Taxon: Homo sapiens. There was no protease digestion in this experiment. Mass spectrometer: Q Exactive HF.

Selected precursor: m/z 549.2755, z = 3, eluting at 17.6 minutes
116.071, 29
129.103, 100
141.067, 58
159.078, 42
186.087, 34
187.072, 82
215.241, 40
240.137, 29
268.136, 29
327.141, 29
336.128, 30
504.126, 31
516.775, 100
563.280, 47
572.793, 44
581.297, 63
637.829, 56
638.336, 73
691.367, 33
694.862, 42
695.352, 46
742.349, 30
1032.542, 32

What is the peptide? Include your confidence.
ADANLEAGNVKETRAS (confidence 99%)

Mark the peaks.
159.078 a2; 186.087 int(AN); 187.072 b2; 516.775 y10^2; 563.280 y5; 572.793 y11-17^2; 581.297 y11^2; 637.829 y12^2; 638.336 y12^2 13C; 691.367 y6; 694.862 y13^2; 742.349 b8; 1032.542 y10